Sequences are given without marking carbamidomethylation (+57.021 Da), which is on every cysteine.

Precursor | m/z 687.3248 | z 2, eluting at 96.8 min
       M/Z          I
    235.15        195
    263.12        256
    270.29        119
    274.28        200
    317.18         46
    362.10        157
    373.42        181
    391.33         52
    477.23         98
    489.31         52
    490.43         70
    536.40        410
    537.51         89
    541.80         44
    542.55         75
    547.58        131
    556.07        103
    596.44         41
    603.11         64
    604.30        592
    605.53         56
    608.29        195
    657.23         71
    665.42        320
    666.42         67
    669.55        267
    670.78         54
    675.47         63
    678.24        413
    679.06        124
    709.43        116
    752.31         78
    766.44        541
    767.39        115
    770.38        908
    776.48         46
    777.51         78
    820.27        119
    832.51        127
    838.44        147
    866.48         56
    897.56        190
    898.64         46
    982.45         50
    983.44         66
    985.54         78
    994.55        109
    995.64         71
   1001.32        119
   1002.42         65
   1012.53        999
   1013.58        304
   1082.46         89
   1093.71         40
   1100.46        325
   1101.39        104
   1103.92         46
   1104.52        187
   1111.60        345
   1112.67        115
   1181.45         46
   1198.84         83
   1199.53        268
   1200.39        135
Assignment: DFVDMTEYVVR
ID confidence: 99%
Competing matches: -
Mods: none; Calculated monoisotopic mass: 1372.6333 Da; Error: +1.3 ppm; Intensity explained: 65%; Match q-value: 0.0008; Protein: Clathrin coat assembly protein AP180B (YAP1802, P53309); Position in protein: 223-233; Protein's organism: Saccharomyces cerevisiae
Ion assignments: 1012.53 (y_8) | 766.44 (y_6) | 678.24 (p-H2O 2+) | 536.40 (y_4) | 1111.60 (y_9) | 1100.46 (b_9) | 665.42 (y_5) | 1013.58 (y_8 iso1) | 1199.53 (b_10) | 263.12 (b_2) | 274.28 (y_2) | 235.15 (a_2) | 608.29 (b_5) | 897.56 (y_7) | 373.42 (y_3) | 362.10 (b_3) | 838.44 (b_7) | 1200.39 (b_10 iso1) | 1001.32 (b_8) | 820.27 (b_7-H2O) | 709.43 (b_6) | 767.39 (y_6 iso1) | 1112.67 (y_9 iso1) | 994.55 (y_8-H2O) | 1101.39 (b_9 iso1) | 477.23 (b_4) | 537.51 (y_4 iso1) | 1082.46 (b_9-H2O) | 995.64 (y_8-H2O iso1) | 666.42 (y_5 iso1) | 983.44 (b_8-H2O) | 1002.42 (b_8 iso1) | 898.64 (y_7 iso1) | 1181.45 (b_10-H2O) | 1093.71 (y_9-H2O)

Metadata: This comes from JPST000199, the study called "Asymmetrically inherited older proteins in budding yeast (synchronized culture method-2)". The sample derives from Saccharomyces cerevisiae. Sample conditions: run type: fraction series; material: mother cells; time: one synchronized cell cycle from virgin G1 cells; fraction: 1. Protein digestion was performed with trypsin. Note that the instrument was LTQ Orbitrap. The fragment scans are low resolution (about ±0.5 m/z).